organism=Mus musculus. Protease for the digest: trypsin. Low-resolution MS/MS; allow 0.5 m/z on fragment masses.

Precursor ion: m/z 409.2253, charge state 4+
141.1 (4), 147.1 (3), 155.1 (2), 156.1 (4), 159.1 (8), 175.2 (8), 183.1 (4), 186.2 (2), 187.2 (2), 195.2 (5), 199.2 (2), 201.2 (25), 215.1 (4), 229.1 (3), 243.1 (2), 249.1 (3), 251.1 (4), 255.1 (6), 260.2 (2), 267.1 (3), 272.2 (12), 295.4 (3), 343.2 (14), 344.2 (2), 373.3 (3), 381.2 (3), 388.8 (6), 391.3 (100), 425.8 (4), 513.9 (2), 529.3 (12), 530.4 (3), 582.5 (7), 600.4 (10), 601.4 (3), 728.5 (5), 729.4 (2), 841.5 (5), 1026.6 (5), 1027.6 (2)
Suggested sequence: DLLEHGKLQAWAPR
Confidence in the match: secure, 99%
Alternatives: -
Matched intensity: 42%
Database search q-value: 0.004
From protein: Junctional sarcoplasmic reticulum protein 1 (Jsrp1, Q3MI48)
Residues: 301-314
Species: Mus musculus
Measured neutral mass: 1632.872 Da
Fragment assignments:
- 159.1: imm W
- 175.2: y1
- 201.2: a2
- 229.1: b2
- 272.2: y2
- 343.2: y3
- 513.9: y9^2+
- 529.3: y4
- 530.4: y4 iso1
- 582.5: y10^2+
- 600.4: y5
- 601.4: y5 iso1
- 728.5: y6
- 729.4: y6 iso1
- 841.5: y7
- 1026.6: y9
- 1027.6: y9 iso1